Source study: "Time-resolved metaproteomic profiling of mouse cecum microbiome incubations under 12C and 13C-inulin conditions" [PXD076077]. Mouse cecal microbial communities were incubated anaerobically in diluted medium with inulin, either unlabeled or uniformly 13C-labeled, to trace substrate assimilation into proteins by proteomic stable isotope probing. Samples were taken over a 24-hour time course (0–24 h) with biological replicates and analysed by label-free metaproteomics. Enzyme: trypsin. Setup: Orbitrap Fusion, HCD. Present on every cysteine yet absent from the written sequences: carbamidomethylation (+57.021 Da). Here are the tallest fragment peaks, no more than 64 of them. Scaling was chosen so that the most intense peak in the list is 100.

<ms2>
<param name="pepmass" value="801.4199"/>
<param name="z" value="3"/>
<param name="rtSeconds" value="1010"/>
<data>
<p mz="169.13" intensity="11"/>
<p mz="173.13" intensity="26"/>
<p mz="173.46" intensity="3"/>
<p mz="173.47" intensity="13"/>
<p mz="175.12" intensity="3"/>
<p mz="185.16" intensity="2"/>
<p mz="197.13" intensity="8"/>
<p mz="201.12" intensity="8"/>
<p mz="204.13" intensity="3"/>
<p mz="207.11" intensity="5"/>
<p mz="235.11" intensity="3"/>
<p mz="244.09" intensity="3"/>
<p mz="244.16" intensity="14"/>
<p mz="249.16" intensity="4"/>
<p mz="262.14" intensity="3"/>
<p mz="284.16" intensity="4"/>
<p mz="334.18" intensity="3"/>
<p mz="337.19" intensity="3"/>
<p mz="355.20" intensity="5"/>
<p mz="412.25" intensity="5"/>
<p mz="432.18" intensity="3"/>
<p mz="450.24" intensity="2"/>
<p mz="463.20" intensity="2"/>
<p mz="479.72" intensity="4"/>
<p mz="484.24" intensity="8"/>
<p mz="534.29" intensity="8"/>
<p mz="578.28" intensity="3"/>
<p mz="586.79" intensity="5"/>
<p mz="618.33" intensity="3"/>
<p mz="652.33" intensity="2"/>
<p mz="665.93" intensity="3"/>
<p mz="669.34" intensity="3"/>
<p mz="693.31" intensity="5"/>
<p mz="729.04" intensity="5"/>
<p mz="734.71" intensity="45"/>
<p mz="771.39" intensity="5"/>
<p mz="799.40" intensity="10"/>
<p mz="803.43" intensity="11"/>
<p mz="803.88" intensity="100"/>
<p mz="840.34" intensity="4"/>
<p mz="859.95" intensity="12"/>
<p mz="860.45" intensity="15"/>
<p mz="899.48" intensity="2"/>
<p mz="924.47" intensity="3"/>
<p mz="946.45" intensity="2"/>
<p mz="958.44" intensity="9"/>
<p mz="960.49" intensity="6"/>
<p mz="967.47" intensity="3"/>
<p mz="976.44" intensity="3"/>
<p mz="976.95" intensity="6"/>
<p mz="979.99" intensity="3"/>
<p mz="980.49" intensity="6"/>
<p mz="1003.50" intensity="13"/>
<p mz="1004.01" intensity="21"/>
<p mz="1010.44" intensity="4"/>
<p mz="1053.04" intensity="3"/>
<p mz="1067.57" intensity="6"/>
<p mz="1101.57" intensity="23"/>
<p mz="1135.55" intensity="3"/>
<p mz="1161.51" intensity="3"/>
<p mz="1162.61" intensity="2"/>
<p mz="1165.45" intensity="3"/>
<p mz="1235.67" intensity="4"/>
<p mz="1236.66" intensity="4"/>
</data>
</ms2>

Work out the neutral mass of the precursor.
The neutral mass is 2401.238 Da, from (m/z − 1.00728) × 3.

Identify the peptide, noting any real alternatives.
{"TVPVSAEPEKEPAPAKEETPAPK": "almost certain"}

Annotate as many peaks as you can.
a2 173.13 | b2 201.12 | y2 244.16 | int. PVS 284.16 | int. PAPA 337.19 | int. PEK 355.20 | y4 412.25 | y8^2 450.24 | int. EPEK 484.24 | y10^2 534.29 | y12^2 618.33 | int. PEKEPA 652.33 | y21^3 734.71 | y7 771.39 | y16^2 859.95 | y16^2 13C 860.45 | y8 899.48 | y17^2 924.47 | y19^2 1003.50 | y19^2 13C 1004.01 | y20^2 1053.04 | y10 1067.57 | y21^2 1101.57 | y12 1235.67